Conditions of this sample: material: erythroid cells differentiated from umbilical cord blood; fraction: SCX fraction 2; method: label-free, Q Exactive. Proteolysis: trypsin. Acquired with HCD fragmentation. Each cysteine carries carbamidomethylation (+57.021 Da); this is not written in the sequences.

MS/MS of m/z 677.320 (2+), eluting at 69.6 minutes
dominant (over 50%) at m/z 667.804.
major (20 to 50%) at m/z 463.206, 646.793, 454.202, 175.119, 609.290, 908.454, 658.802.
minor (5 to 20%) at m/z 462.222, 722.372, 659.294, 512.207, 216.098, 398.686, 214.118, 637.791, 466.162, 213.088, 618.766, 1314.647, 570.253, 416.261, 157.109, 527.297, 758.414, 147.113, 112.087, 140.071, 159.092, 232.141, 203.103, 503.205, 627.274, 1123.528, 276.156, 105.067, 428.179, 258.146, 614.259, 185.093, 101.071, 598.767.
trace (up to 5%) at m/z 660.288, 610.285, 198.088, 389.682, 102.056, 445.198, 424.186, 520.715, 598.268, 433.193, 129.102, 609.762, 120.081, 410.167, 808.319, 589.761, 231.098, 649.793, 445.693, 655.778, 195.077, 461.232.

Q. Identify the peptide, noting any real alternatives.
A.
- ETSQWLFGEQ[Deamidated]K, confident

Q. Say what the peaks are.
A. 101.071 imm. Q, 102.056 a1, 120.081 imm. F, 129.102 y1-H2O, 147.113 y1, 159.092 imm. W, 203.103 a2, 213.088 b2-H2O, 231.098 b2, 258.146 y2-H2O, 276.156 y2, 428.179 b4-H2O, 445.198 y4-NH3, 462.222 y4, 609.290 y5, 614.259 b5-H2O, 722.372 y6, 908.454 y7

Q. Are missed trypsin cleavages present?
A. None.

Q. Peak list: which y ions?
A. y1, y2, y4, y5, y6 and y7.

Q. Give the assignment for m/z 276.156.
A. Identity of m/z 276.156: y2 - the last 2 residues (QK), charge 1+.